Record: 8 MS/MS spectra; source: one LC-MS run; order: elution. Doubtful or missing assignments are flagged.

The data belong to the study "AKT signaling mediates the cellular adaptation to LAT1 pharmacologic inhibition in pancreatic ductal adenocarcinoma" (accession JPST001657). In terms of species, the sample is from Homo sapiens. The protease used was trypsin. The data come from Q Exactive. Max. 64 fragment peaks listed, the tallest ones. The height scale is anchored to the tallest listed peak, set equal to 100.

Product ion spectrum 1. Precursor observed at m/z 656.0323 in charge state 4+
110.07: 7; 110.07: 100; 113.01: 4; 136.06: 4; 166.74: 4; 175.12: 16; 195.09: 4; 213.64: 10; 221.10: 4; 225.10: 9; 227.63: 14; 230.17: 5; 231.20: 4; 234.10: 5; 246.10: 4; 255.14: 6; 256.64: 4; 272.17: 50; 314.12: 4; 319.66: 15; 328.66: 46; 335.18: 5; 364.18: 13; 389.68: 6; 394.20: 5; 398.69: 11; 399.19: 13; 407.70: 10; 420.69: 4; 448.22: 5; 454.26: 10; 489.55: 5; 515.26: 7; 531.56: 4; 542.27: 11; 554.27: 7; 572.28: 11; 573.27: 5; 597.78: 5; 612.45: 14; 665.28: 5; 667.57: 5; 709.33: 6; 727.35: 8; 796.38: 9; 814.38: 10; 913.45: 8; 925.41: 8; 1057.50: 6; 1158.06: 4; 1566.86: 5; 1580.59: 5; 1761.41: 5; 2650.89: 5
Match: [TMT6plex]-SHSDASVGSHSSTESEHGSSS[Phospho]PR [0.85]; alternatively [TMT6plex]-SHSDASVGSHSSTESEHGS[Phospho]SSPR [0.05]; alternatively [TMT6plex]-SHSDASVGSHSSTESEHGSS[Phospho]SPR [0.05]
Too few site-determining ions to place the modification firmly.
Monoisotopic mass: 2620.0990 Da; Mass error: +0.4 ppm; Explained intensity: 71%; Protein's organism: Homo sapiens
Marked peaks, assuming the first: [(175.12, "y1"), (272.17, "y2"), (454.26, "b2"), (227.63, "b2++"), (328.66, "b4++"), (727.35, "b5"), (364.18, "b5++"), (814.38, "b6"), (407.70, "b6++"), (913.45, "b7"), (1057.50, "b9"), (597.78, "b10++"), (255.14, "y2-NH3"), (515.26, "y5-H3PO4"), (572.28, "y6-H3PO4"), (925.41, "y9-H3PO4"), (665.28, "y13-H3PO4++"), (319.66, "b4-H2O++"), (709.33, "b5-H2O"), (796.38, "b6-H2O"), (398.69, "b6-H2O++"), (448.22, "b7-H2O++"), (195.09, "int HG"), (225.10, "int HS"), (110.07, "Imm-H"), (230.17, "tag ion")]

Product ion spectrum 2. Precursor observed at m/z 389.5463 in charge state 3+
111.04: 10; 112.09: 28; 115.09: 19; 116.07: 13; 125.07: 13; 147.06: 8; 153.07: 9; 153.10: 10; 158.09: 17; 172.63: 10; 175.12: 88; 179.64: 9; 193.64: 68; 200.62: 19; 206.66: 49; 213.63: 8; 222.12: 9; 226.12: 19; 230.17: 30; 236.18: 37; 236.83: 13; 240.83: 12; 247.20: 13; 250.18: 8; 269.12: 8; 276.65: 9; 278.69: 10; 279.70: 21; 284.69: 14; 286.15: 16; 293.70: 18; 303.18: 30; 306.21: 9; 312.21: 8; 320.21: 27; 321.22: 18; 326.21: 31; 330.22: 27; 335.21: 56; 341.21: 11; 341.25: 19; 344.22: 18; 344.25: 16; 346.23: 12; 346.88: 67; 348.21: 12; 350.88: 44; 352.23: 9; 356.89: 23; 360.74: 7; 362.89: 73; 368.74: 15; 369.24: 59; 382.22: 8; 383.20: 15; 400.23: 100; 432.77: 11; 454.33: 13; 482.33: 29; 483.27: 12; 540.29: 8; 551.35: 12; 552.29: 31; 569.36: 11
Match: [TMT6plex]-RLST[Phospho]PQR [0.98]
Monoisotopic mass: 1165.6172 Da; Mass error: -0.1 ppm; Explained intensity: 41%; Protein's organism: Homo sapiens
Marked peaks: [(175.12, "y1"), (303.18, "y2"), (400.23, "y3"), (200.62, "y3++"), (193.64, "b1++"), (250.18, "b2++"), (293.70, "b3++"), (158.09, "y1-NH3"), (286.15, "y2-NH3"), (382.22, "y3-H2O"), (383.20, "y3-NH3"), (483.27, "y4-H3PO4"), (482.33, "b2-NH3"), (569.36, "b3-NH3"), (284.69, "b3-H2O++"), (335.21, "b4-H3PO4++"), (356.89, "p-H3PO4+++"), (112.09, "Imm-R-NH3"), (230.17, "tag ion")]

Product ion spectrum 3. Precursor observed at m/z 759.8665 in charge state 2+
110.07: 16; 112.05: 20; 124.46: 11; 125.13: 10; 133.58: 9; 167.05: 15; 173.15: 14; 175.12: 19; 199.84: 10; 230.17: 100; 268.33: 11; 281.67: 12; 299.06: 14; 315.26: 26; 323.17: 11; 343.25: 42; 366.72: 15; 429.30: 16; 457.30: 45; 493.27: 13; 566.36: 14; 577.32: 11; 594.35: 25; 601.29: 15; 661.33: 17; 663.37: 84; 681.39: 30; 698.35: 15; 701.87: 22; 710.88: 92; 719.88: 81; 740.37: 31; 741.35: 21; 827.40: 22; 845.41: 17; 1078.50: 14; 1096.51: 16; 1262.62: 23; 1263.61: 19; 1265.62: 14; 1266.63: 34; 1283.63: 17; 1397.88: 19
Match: [TMT6plex]-LNHSPPQSSS[Phospho]R [0.30]; alternatively [TMT6plex]-LNHS[Phospho]PPQSSSR [0.25]; alternatively [TMT6plex]-LNHSPPQSS[Phospho]SR [0.20]; alternatively [TMT6plex]-LNHSPPQS[Phospho]SSR [0.20]
Too few site-determining ions to place the modification firmly.
Protein's organism: Homo sapiens
Marked peaks, assuming the first: [(175.12, "y1"), (343.25, "b1"), (457.30, "b2"), (594.35, "b3"), (681.39, "b4"), (740.37, "y7-H3PO4"), (827.40, "y8-H3PO4"), (1078.50, "y10-H3PO4"), (663.37, "b4-H2O"), (493.27, "b7-H2O++"), (315.26, "a1"), (429.30, "a2"), (566.36, "a3"), (710.88, "p-H3PO4++"), (323.17, "int PPQ"), (110.07, "Imm-H"), (230.17, "tag ion")]

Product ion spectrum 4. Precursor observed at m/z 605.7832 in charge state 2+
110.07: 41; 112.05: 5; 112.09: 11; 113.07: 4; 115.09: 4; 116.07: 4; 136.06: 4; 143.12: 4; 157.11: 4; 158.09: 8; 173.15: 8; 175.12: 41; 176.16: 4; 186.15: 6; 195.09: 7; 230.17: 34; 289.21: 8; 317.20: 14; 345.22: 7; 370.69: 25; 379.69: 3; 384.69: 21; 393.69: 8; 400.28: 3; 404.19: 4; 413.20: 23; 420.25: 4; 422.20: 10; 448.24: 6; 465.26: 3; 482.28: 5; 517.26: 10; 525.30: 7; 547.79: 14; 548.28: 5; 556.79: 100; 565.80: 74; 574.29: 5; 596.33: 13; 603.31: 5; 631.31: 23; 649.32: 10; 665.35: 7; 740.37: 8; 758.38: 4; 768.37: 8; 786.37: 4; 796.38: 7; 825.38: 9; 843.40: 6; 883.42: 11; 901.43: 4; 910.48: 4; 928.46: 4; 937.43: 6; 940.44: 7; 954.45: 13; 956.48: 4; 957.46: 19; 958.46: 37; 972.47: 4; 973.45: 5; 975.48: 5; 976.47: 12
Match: [TMT6plex]-SMS[Phospho]GGHGLR [0.99]
Monoisotopic mass: 1209.5528 Da; Mass error: -0.8 ppm; Explained intensity: 53%; Protein's organism: Homo sapiens
Marked peaks: [(175.12, "y1"), (345.22, "y3"), (482.28, "y4"), (596.33, "y6"), (317.20, "b1"), (448.24, "b2"), (157.11, "y1-H2O"), (158.09, "y1-NH3"), (465.26, "y4-NH3"), (665.35, "y7-H3PO4"), (796.38, "y8-H3PO4"), (517.26, "b3-H3PO4"), (574.29, "b4-H3PO4"), (631.31, "b5-H3PO4"), (768.37, "b6-H3PO4"), (384.69, "b6-H3PO4++"), (825.38, "b7-H3PO4"), (413.20, "b7-H3PO4++"), (289.21, "a1"), (420.25, "a2"), (556.79, "p-H3PO4++"), (195.09, "int GH"), (110.07, "Imm-H"), (112.09, "Imm-R-NH3"), (230.17, "tag ion")]

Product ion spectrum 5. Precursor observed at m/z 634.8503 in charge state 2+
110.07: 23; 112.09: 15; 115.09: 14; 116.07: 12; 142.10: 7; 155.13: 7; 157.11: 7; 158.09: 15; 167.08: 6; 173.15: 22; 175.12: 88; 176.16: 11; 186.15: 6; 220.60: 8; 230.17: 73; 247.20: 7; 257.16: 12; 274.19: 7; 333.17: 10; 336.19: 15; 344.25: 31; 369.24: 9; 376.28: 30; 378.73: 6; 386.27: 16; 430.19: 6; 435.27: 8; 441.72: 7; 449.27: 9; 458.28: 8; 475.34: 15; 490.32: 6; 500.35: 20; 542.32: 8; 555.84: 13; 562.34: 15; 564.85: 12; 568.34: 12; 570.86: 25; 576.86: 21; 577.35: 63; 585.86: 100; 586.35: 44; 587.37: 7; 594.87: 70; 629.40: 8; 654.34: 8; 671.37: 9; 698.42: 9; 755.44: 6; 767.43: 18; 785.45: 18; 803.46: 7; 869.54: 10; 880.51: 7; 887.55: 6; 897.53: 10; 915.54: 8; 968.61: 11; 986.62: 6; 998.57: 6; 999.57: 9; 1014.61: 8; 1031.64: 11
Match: [TMT6plex]-RSS[Phospho]ELLVR [0.90]; alternatively [TMT6plex]-RS[Phospho]SELLVR [0.10]
Too few site-determining ions to place the modification firmly.
Monoisotopic mass: 1267.6852 Da; Mass error: +0.6 ppm; Explained intensity: 41%; Protein's organism: Homo sapiens
Marked peaks, assuming the first: [(175.12, "y1"), (274.19, "y2"), (500.35, "y4"), (629.40, "y5"), (386.27, "b1"), (441.72, "b5++"), (157.11, "y1-H2O"), (158.09, "y1-NH3"), (257.16, "y2-NH3"), (698.42, "y6-H3PO4"), (785.45, "y7-H3PO4"), (542.32, "b3-H3PO4"), (671.37, "b4-H3PO4"), (336.19, "b4-H3PO4++"), (897.53, "b6-H3PO4"), (449.27, "b6-H3PO4++"), (585.86, "p-H3PO4++"), (112.09, "Imm-R-NH3"), (230.17, "tag ion")]

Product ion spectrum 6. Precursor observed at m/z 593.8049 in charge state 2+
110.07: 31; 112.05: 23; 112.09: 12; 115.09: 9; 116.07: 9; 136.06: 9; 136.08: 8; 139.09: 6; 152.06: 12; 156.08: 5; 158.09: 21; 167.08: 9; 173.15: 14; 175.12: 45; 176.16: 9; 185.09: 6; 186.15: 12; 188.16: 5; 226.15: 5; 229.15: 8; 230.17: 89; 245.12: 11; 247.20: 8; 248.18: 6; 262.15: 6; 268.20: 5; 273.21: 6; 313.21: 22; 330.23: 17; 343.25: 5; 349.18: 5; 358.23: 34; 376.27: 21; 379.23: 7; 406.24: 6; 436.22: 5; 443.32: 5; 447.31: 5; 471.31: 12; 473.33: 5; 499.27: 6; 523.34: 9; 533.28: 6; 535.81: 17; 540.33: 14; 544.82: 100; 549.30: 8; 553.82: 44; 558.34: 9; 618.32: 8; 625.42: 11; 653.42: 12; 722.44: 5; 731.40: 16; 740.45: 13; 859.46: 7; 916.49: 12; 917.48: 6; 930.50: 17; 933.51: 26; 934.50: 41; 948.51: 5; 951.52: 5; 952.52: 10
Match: [TMT6plex]-QLS[Phospho]LSSSR [0.95]
Monoisotopic mass: 1185.5958 Da; Mass error: -0.4 ppm; Explained intensity: 46%; Protein's organism: Homo sapiens
Marked peaks: [(175.12, "y1"), (262.15, "y2"), (349.18, "y3"), (436.22, "y4"), (549.30, "y5"), (358.23, "b1"), (471.31, "b2"), (158.09, "y1-NH3"), (245.12, "y2-NH3"), (618.32, "y6-H3PO4"), (731.40, "y7-H3PO4"), (540.33, "b3-H3PO4"), (653.42, "b4-H3PO4"), (740.45, "b5-H3PO4"), (330.23, "a1"), (443.32, "a2"), (544.82, "p-H3PO4++"), (112.09, "Imm-R-NH3"), (230.17, "tag ion")]

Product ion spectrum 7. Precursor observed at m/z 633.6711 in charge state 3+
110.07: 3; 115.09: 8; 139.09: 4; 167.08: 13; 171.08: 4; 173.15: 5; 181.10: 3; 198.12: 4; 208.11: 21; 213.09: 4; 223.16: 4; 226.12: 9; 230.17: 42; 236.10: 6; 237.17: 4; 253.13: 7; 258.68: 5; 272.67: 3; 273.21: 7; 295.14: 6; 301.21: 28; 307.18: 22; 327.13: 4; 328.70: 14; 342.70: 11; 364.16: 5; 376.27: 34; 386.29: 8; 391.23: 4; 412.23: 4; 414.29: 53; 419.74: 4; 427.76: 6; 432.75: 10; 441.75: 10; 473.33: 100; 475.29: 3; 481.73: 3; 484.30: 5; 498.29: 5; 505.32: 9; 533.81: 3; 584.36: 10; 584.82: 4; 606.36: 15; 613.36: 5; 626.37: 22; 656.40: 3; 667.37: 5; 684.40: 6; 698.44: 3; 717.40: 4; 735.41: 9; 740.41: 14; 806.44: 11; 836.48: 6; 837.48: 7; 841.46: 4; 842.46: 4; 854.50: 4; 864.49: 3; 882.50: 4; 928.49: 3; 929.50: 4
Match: [TMT6plex]-RSAS[Phospho]APTLAETEK[TMT6plex] [0.98]
Monoisotopic mass: 1897.9916 Da; Mass error: -0.1 ppm; Explained intensity: 31%; Protein's organism: Homo sapiens
Marked peaks: [(376.27, "y1"), (505.32, "y2"), (606.36, "y3"), (735.41, "y4"), (806.44, "y5"), (272.67, "b3++"), (717.40, "y4-H2O"), (613.36, "b4-H3PO4"), (307.18, "b4-H3PO4++"), (684.40, "b5-H3PO4"), (342.70, "b5-H3PO4++"), (391.23, "b6-H3PO4++"), (882.50, "b7-H3PO4"), (441.75, "b7-H3PO4++"), (481.73, "b7-H2O++"), (498.29, "b8-H3PO4++"), (533.81, "b9-H3PO4++"), (230.17, "tag ion")]

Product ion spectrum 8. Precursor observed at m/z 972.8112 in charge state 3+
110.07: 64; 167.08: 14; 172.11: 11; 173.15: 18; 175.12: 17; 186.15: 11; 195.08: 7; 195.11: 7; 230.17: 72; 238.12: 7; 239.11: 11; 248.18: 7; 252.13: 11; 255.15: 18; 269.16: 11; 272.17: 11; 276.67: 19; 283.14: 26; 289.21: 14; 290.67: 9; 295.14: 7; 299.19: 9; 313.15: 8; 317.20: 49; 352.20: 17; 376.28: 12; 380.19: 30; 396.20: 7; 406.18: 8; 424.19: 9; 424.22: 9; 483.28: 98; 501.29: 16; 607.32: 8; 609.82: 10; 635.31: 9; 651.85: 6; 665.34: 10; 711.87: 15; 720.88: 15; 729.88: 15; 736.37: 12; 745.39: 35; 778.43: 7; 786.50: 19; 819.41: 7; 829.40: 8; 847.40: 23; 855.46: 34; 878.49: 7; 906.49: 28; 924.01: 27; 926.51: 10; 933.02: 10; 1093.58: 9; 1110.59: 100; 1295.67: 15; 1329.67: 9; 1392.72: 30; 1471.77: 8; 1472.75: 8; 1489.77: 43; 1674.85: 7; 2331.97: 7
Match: [TMT6plex]-SPSPPT[Phospho]QHTGQPPGQPSAPSQLSAPR [0.60]; alternatively [TMT6plex]-SPS[Phospho]PPTQHTGQPPGQPSAPSQLSAPR [0.30]; alternatively [TMT6plex]-SPSPPTQHT[Phospho]GQPPGQPSAPSQLSAPR [0.05]
Too few site-determining ions to place the modification firmly.
Protein's organism: Homo sapiens
Marked peaks, assuming the first: [(175.12, "y1"), (272.17, "y2"), (172.11, "y3++"), (855.46, "y8"), (926.51, "y9"), (1110.59, "y11"), (1295.67, "y13"), (1392.72, "y14"), (1489.77, "y15"), (745.39, "y15++"), (1674.85, "y17"), (317.20, "b1"), (501.29, "b3"), (255.15, "y2-NH3"), (1471.77, "y15-H2O"), (1472.75, "y15-NH3"), (483.28, "b3-H2O"), (778.43, "b6-H3PO4"), (906.49, "b7-H3PO4"), (1329.67, "b11-H3PO4"), (665.34, "b11-H3PO4++"), (289.21, "a1"), (195.11, "int PP"), (239.11, "int HT"), (252.13, "int PPG"), (283.14, "int GQP"), (295.14, "int QPS-H2O"), (313.15, "int QPS"), (380.19, "int GQPP"), (424.19, "int QHTG"), (110.07, "Imm-H"), (230.17, "tag ion")]